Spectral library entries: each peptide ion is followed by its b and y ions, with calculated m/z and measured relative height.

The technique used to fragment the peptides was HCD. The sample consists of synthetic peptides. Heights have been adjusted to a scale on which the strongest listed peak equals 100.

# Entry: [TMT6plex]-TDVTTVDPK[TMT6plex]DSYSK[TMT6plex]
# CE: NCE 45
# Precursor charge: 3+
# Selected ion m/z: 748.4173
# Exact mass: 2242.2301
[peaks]
pic 331.22 / 14 [b1]
pic 376.28 / 15 [y1]
pic 446.24 / 100 [b2]
pic 463.31 / 18 [y2]
pic 545.31 / 22 [b3]
pic 593.35 / 3 [y6 2+]
pic 626.37 / 6 [y3]
pic 641.87 / 28 [y7 2+]
pic 646.36 / 17 [b4]
pic 713.40 / 25 [y4]
pic 747.41 / 15 [b5]
pic 765.92 / 1 [b10 2+]
pic 828.43 / 14 [y5]
pic 846.48 / 5 [b6]
pic 961.50 / 28 [b7]
pic 1282.74 / 3 [y7]

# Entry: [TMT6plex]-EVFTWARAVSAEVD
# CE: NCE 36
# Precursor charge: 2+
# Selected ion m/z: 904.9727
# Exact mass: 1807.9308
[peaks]
pic 134.04 / 5 [y1]
pic 233.11 / 15 [y2]
pic 359.21 / 87 [b1]
pic 458.28 / 44 [b2]
pic 560.31 / 17 [b7 2+]
pic 595.83 / 10 [b8 2+]
pic 605.35 / 26 [b3]
pic 645.36 / 14 [b9 2+]
pic 688.88 / 19 [b10 2+]
pic 706.40 / 34 [b4]
pic 724.40 / 20 [b11 2+]
pic 788.92 / 100 [b12 2+]
pic 838.45 / 23 [b13 2+]
pic 846.43 / 10 [y8]
pic 892.48 / 15 [b5]
pic 917.47 / 9 [y9]
pic 963.51 / 13 [b6]
pic 1190.65 / 6 [b8]
pic 1204.60 / 15 [y11]
pic 1351.66 / 23 [y12]
pic 1450.73 / 16 [y13]
pic 1576.83 / 5 [b12]

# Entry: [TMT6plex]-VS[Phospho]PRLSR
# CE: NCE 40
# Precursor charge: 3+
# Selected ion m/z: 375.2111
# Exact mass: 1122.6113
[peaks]
pic 175.12 / 30 [y1]
pic 262.15 / 21 [y2]
pic 266.17 / 6 [y4 2+]
pic 314.70 / 100 [y5 2+]
pic 329.24 / 21 [b1]
pic 375.24 / 45 [y3]